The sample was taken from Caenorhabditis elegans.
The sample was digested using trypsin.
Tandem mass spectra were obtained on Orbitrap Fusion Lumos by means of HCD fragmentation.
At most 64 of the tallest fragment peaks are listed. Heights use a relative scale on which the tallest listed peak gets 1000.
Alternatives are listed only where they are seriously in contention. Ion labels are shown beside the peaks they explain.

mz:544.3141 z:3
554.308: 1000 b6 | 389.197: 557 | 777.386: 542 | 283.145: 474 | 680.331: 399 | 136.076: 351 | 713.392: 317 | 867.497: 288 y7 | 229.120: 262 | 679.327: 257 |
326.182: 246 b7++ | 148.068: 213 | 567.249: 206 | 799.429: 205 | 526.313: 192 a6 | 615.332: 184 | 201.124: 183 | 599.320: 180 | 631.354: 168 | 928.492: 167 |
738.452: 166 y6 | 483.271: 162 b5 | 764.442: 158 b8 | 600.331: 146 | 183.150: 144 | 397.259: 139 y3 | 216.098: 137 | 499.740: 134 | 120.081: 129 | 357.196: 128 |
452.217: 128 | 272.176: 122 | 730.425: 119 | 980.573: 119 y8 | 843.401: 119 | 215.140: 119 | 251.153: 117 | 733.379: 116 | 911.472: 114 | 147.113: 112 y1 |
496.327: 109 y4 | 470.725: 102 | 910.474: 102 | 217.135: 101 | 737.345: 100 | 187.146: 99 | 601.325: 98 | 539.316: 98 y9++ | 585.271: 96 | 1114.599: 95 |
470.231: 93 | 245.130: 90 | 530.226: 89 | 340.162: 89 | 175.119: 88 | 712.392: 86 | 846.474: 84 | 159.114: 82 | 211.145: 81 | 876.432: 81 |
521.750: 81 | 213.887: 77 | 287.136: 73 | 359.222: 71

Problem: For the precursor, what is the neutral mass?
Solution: Taking the proton mass 1.00728 off the m/z and then multiplying by 3 gives 1629.920 Da.

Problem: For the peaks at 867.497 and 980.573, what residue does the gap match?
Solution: Gap 113.076: leucine or isoleucine (L/I), residue mass 113.084.

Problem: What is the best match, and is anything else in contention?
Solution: ARPSAAPLEEIVHIK (prob. 0.99)

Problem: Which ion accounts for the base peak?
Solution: The identity of the m/z 554.308 peak is b6: the first 6 residues (ARPSAA), charge 1+.

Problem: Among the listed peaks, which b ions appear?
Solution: b5, b6, b7 and b8.